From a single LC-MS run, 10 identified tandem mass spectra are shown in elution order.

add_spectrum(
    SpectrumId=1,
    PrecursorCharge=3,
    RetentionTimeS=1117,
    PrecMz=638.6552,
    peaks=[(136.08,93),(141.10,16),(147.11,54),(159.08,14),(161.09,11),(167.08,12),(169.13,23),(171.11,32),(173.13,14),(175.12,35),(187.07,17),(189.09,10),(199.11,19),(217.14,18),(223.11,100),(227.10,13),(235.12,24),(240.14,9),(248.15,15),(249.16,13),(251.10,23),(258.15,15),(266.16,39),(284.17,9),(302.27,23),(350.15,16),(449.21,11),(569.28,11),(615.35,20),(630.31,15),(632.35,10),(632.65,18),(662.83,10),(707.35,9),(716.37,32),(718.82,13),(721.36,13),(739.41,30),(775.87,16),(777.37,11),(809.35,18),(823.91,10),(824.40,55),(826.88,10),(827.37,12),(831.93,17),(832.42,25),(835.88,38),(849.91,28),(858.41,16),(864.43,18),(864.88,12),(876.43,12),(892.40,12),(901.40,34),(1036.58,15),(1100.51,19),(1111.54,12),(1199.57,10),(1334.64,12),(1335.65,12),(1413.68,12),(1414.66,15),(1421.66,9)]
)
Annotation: 824.40 [y14 2+], 266.16 [b2], 175.12 [y1], 1100.51 [y9], 632.65 [precursor-NH3 3+], 350.15 [internal PHD], 858.41 [y7-H2O], 775.87 [y13 2+], 248.15 [b2-H2O], 1413.68 [y12], 876.43 [y7], 449.21 [internal PHDV], 632.35 [y5], 1199.57 [y10], 707.35 [y12 2+], 1421.66 [b13-H2O]
Leading candidate: HKPHDVVSHEDGTLWR with an M+1 precursor
Confidence in the match: confident
Calculated monoisotopic mass: 1911.9340 Da; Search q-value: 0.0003; Observed mass: 1912.944 Da (M+1 peak)

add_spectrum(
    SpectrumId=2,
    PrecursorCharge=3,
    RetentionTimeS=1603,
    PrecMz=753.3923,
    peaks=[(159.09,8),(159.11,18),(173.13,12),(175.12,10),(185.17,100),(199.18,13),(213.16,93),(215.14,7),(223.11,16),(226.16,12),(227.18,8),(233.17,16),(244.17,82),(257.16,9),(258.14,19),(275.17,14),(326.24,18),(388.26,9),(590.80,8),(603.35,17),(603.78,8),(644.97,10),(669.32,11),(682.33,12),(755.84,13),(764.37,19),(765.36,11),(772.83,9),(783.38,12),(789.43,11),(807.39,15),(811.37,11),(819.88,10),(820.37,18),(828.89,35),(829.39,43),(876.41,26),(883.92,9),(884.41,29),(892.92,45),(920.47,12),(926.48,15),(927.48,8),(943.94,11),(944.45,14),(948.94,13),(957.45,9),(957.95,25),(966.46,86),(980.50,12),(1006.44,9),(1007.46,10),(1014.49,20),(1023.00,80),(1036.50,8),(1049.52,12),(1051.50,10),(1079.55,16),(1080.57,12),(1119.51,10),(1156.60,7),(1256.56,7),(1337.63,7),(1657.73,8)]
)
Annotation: 185.17 [a2], 213.16 [b2], 966.46 [y15 2+], 1023.00 [y16 2+], 892.92 [y14 2+], 828.89 [y13 2+], 884.41 [y14-NH3 2+], 957.95 [y15-NH3 2+], 1014.49 [y16-NH3 2+], 764.37 [y12 2+], 258.14 [y2-NH3], 326.24 [b3], 820.37 [y13-NH3 2+], 603.35 [y5], 1079.55 [y17 2+], 926.48 [y7], 275.17 [y2], 199.18 [internal LL-CO], 682.33 [y16 3+], 789.43 [y6], 883.92 [y14-H2O 2+], 957.45 [y15-H2O 2+], 388.26 [y3], 257.16 [y2-H2O], 159.09 [immonium W], 227.18 [internal LL], 590.80 [y9-NH3 2+]
Leading candidate: VLLFQESENRDHWSQIQK with an M+1 precursor
Confidence in the match: confident
Calculated monoisotopic mass: 2256.1287 Da; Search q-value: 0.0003; Observed mass: 2257.155 Da (M+1 peak)

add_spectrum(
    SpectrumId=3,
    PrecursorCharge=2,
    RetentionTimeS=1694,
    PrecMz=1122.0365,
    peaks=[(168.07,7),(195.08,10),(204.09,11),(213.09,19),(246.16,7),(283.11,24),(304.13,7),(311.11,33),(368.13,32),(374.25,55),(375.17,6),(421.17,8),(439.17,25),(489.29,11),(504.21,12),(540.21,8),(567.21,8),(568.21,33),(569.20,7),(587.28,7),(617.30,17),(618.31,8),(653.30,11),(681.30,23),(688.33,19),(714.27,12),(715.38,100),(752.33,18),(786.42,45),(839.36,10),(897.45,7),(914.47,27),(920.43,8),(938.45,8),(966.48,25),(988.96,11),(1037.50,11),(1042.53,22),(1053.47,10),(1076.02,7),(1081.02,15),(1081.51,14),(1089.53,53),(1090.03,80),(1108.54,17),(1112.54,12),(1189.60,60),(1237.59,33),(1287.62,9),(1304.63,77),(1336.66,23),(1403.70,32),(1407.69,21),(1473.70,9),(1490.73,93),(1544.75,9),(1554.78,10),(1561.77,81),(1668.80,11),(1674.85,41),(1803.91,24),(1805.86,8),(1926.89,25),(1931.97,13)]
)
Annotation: 715.38 [y6], 1490.73 [y13], 1561.77 [y14], 1090.03 [precursor-CH4SO 2+ M+1], 1304.63 [y11], 1189.60 [y10], 374.25 [y3], 1089.53 [precursor-CH4SO 2+], 786.42 [y7], 1674.85 [y15], 568.21 [b5], 311.11 [b2], 1403.70 [y12], 368.13 [b3], 914.47 [y8], 439.17 [b4], 966.48 [y18 2+], 1803.91 [y16], 283.11 [a2], 681.30 [b6], 1042.53 [y9], 688.33 [b7-CH4SO], 752.33 [b7], 617.30 [b6-CH4SO], 504.21 [b5-CH4SO], 489.29 [y4], 653.30 [a6], 1053.47 [b10], 839.36 [b8], 1544.75 [y14-NH3], 1473.70 [y13-NH3], 920.43 [b9-H2O], 421.17 [internal YGAE], 897.45 [y8-NH3], 304.13 [b3-CH4SO], 375.17 [b4-CH4SO]
Leading candidate: M(+15.99)YGAELASVDFQQAPEDARK with an M+1 precursor
Confidence in the match: confident
Calculated monoisotopic mass: 2241.0372 Da; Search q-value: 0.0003; Observed mass: 2242.058 Da (M+1 peak)

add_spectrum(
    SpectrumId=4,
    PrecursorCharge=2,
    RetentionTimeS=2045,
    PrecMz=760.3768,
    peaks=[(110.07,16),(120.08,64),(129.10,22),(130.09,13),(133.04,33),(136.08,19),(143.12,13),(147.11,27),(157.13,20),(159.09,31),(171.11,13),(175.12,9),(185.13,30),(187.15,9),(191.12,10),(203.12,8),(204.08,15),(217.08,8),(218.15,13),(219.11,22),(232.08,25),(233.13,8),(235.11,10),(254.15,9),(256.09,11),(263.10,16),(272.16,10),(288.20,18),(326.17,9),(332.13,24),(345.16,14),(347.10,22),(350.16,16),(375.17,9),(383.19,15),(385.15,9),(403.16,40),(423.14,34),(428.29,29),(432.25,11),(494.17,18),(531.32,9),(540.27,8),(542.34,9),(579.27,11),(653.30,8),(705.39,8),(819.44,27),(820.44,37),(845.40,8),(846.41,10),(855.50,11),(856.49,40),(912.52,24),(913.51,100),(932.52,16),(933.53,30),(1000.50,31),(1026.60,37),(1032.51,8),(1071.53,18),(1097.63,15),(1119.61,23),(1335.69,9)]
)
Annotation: 913.51 [y9], 120.08 [immonium F], 856.49 [y8], 1026.60 [y10], 423.14 [b3], 133.04 [immonium C(cam)], 147.11 [y1], 129.10 [y1-H2O], 347.10 [internal DC(+57.02)A], 494.17 [b4], 263.10 [b2], 1097.63 [y11], 383.19 [internal GPEV], 345.16 [internal C(+57.02)AL], 130.09 [y1-NH3], 218.15 [y2], 432.25 [y4], 235.11 [a2], 531.32 [y5], 326.17 [internal PEV], 540.27 [internal PEVVN(+0.98)]
Leading candidate: FDC(+57.02)ALGPEVVN(+0.98)VAK
Confidence in the match: probable
Calculated monoisotopic mass: 1518.7388 Da; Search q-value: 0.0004; Observed mass: 1518.739 Da

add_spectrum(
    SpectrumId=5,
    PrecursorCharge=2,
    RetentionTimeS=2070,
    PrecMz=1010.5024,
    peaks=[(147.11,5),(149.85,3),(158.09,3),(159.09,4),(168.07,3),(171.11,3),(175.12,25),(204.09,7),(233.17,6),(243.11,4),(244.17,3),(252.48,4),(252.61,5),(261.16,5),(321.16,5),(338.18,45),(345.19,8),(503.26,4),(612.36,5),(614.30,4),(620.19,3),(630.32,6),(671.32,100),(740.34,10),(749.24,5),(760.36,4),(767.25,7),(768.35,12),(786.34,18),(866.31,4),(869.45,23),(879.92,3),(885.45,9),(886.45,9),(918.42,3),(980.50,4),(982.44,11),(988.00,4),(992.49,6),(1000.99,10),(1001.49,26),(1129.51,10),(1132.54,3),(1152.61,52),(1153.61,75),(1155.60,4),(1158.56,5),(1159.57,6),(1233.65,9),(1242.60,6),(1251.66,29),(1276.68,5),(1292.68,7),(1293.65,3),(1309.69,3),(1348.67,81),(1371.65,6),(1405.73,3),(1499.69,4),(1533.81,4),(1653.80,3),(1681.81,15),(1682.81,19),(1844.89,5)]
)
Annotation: 671.32 [y5], 1348.67 [b11], 338.18 [y2], 1001.49 [precursor-NH3 2+], 175.12 [y1], 1682.81 [b14 M+1], 786.34 [y6], 1681.81 [b14], 982.44 [y8-NH3], 1000.99 [precursor-H2O 2+], 1129.51 [y9-NH3], 1233.65 [b10], 630.32 [y10 2+], 233.17 [a2], 1242.60 [y10-NH3], 1371.65 [y11-NH3], 321.16 [y2-NH3], 261.16 [b2], 1844.89 [b15], 614.30 [y4], 760.36 [b6], 243.11 [internal NQ], 1499.69 [y12-NH3], 503.26 [b4], 158.09 [y1-NH3], 879.92 [y14 2+], 1653.80 [a14]
Leading candidate: LFNQQELFGRN(+0.98)GFEYR with an M+1 precursor
Confidence in the match: probable
Calculated monoisotopic mass: 2017.9646 Da; Observed mass: 2018.990 Da (M+1 peak)

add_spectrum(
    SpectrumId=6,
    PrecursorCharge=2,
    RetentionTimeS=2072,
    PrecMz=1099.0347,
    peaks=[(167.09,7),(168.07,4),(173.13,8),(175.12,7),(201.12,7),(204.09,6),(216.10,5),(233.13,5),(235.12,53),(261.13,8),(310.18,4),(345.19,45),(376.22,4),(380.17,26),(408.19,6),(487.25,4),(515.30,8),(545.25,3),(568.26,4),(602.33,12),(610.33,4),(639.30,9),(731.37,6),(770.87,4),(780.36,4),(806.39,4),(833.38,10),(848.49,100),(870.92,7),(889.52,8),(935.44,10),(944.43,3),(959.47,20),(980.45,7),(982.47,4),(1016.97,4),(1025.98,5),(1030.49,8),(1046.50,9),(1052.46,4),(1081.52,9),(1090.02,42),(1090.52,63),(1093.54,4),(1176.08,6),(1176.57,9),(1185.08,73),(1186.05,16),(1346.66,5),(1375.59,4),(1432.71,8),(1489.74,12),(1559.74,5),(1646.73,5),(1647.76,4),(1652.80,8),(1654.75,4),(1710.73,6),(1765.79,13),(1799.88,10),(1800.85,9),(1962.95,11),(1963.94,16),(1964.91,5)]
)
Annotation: 1090.52 [precursor-NH3 2+], 235.12 [b2], 1090.02 [precursor-H2O 2+], 380.17 [b3-H2O], 1963.94 [y15 M+1], 1489.74 [y12], 1962.95 [y15], 935.44 [b15-H2O 2+], 833.38 [y6], 1799.88 [y14], 639.30 [y5], 1652.80 [y13], 1030.49 [y16 2+], 1432.71 [y11], 261.13 [internal PY], 980.45 [y7], 870.92 [b14-H2O 2+], 408.19 [internal PYF], 233.13 [internal PY-CO], 1346.66 [b11-H2O], 1025.98 [b16 2+], 568.26 [y4], 310.18 [y2], 770.87 [b12-H2O 2+], 806.39 [b13-H2O 2+], 1016.97 [b16-H2O 2+], 1093.54 [y8], 944.43 [b15 2+], 545.25 [b4]
Leading candidate: HPYFYGPELLFH(+57.02)AEEYK
Confidence in the match: probable
Calculated monoisotopic mass: 2196.0316 Da; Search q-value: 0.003; Observed mass: 2196.055 Da

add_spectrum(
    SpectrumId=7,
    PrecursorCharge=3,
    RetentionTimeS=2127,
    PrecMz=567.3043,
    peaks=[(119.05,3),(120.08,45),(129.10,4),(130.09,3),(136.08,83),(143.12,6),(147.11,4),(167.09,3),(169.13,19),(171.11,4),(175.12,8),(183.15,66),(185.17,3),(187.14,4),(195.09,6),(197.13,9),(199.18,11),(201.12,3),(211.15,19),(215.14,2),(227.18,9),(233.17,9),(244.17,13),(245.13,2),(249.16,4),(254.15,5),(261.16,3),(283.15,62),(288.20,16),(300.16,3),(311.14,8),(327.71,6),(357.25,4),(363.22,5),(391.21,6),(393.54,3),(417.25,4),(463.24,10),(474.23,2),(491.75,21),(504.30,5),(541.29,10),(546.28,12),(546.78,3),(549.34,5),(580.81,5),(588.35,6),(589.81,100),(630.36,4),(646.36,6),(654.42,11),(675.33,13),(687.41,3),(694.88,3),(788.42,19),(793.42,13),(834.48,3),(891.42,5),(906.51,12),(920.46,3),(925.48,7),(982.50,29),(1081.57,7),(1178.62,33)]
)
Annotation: 589.81 [y10 2+], 136.08 [immonium Y], 183.15 [internal PI-CO], 283.15 [a2], 120.08 [immonium F], 1178.62 [y10], 982.50 [y8], 491.75 [y8 2+], 788.42 [y6], 169.13 [internal PV-CO], 211.15 [internal PI], 288.20 [y2], 675.33 [y5], 463.24 [y7 2+], 541.29 [y9 2+], 197.13 [internal PV], 175.12 [y1], 311.14 [b2], 1081.57 [y9], 925.48 [y7], 646.36 [y11 2+], 195.09 [internal GH], 580.81 [y10-H2O 2+], 504.30 [internal PVGHL], 254.15 [internal PVG], 417.25 [y3], 694.88 [y12 2+], 167.09 [internal GH-CO], 245.13 [internal FP]
Leading candidate: YFPIPVGHLEEEIR with an M+1 precursor
Confidence in the match: confident
Calculated monoisotopic mass: 1697.8777 Da; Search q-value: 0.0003; Observed mass: 1698.891 Da (M+1 peak)

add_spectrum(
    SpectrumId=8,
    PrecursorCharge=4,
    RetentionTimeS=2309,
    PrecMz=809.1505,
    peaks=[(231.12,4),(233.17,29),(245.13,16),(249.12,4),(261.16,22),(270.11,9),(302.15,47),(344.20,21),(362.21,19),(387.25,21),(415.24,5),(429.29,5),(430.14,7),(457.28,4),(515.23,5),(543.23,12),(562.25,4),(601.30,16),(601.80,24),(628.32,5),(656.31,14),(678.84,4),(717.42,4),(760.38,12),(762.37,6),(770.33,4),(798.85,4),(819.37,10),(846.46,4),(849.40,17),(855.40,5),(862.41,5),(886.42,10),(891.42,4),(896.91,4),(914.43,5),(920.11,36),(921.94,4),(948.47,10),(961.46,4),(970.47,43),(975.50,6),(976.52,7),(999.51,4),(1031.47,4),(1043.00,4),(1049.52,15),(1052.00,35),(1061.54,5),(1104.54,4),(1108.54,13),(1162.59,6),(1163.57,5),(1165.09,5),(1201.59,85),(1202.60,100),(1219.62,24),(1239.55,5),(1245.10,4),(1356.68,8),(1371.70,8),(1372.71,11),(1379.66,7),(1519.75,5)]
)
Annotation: 1202.60 [y11-NH3], 970.47 [y17 2+], 920.11 [y24 3+], 1052.00 [y18 2+], 233.17 [a2], 1219.62 [y11], 601.80 [y11-NH3 2+], 261.16 [b2], 344.20 [b3-H2O], 362.21 [b3], 849.40 [y7], 1049.52 [y9], 656.31 [internal PGDC(+57.02)LI], 1108.54 [y19 2+], 543.23 [internal PGDC(+57.02)L], 1372.71 [b12-H2O], 886.42 [y15 2+], 948.47 [y8], 270.11 [internal PGD], 1356.68 [y12], 1379.66 [y24 2+], 430.14 [internal PGDC(+57.02)], 762.37 [y6], 1162.59 [y10], 1519.75 [y13], 1165.09 [y20 2+], 457.28 [b4-H2O], 999.51 [b9-H2O], 1245.10 [y21 2+], 562.25 [y4], 921.94 [y16 2+], 249.12 [internal FT], 231.12 [internal FT-H2O], 678.84 [y12 2+], 1043.00 [y18-H2O 2+], 961.46 [y17-H2O 2+]
Leading candidate: IFTLPGDC(+57.02)LIYPAHDYHGLTVSTVEEER with an M+1 precursor
Confidence in the match: confident
Calculated monoisotopic mass: 3231.5547 Da; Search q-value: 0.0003; Observed mass: 3232.573 Da (M+1 peak)

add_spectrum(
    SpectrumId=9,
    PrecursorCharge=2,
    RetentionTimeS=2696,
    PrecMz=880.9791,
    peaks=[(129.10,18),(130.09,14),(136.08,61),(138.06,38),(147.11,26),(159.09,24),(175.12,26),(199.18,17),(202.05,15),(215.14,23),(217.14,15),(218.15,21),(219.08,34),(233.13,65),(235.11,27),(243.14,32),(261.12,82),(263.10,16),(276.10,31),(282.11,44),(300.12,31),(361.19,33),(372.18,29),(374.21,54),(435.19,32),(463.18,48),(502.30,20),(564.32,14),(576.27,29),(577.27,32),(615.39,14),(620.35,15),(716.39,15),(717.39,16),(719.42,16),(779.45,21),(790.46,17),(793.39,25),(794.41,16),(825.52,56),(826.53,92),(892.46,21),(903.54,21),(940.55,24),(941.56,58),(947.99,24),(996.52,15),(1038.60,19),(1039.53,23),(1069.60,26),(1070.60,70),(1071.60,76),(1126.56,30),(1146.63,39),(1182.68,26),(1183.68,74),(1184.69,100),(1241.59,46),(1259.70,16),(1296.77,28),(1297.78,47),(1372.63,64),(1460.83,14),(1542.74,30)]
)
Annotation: 1184.69 [y11 M+2], 826.53 [y8 M+1], 1071.60 [y10 M+2], 1183.68 [y11 M+1], 1070.60 [y10 M+1], 136.08 [immonium Y], 941.56 [y9 M+1], 825.52 [y8], 374.21 [internal PYL], 463.18 [b4], 282.11 [b3-H2O], 435.19 [a4], 577.27 [b5 M+1], 300.12 [b3], 576.27 [b5], 147.11 [y1], 1182.68 [y11], 1069.60 [y10], 940.55 [y9], 218.15 [y2], 502.30 [y5], 129.10 [y1-H2O], 615.39 [y6], 130.09 [y1-NH3]
Leading candidate: DSPYLLEDPILNAVAK with an M+3 precursor
Confidence in the match: confident
Calculated monoisotopic mass: 1756.9247 Da; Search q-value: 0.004; Observed mass: 1759.944 Da (M+3 peak)

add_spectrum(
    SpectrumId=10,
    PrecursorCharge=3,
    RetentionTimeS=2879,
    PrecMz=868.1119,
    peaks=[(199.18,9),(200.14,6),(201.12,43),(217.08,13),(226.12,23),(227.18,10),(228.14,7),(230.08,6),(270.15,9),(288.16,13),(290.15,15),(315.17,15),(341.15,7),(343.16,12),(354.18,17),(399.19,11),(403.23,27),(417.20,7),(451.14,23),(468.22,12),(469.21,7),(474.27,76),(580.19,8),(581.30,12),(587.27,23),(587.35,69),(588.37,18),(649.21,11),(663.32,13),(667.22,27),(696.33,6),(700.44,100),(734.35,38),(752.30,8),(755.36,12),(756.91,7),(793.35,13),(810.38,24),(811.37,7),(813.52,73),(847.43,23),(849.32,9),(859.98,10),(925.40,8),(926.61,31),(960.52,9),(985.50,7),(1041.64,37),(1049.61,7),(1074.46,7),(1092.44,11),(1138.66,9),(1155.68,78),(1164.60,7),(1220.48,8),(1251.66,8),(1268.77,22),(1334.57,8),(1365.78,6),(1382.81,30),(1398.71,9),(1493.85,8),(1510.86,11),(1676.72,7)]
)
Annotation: 700.44 [y6], 1155.68 [y10], 474.27 [y4], 813.52 [y7], 587.35 [y5], 201.12 [b2], 1041.64 [y9], 926.61 [y8], 1382.81 [y12], 403.23 [y3], 226.12 [internal PQ], 1268.77 [y11], 354.18 [internal PQQ], 290.15 [y2], 217.08 [internal SE], 288.16 [b3], 343.16 [internal LND], 581.30 [internal PQQNL], 468.22 [internal PQQN], 399.19 [b4-H2O], 1510.86 [y13], 227.18 [internal LL], 859.98 [y15-NH3 2+], 199.18 [internal LL-CO], 1138.66 [y10-NH3], 270.15 [b3-H2O], 1334.57 [b12], 1493.85 [y13-NH3], 417.20 [b4], 469.21 [internal DPQQ], 228.14 [internal NL], 341.15 [internal DPQ], 1676.72 [b15], 200.14 [internal NL-CO], 1365.78 [y12-NH3], 230.08 [internal ND]
Leading candidate: SISEN(+0.98)GYDPQQNLNDLLLLALDR
Confidence in the match: probable
Calculated monoisotopic mass: 2601.2922 Da; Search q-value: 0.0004; Observed mass: 2601.314 Da

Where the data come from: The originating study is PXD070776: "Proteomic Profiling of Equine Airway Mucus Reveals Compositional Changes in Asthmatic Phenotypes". The sample was prepared from Equus caballus. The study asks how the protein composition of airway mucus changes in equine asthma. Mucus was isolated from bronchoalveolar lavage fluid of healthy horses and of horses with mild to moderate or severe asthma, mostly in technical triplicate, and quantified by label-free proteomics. Sample conditions: material: airway mucus from bronchoalveolar lavage fluid; extract: Alcian Blue precipitated mucus pellet, FASP tryptic digest. Proteolysis was carried out with trypsin. Acquisition: HCD on Q Exactive HF.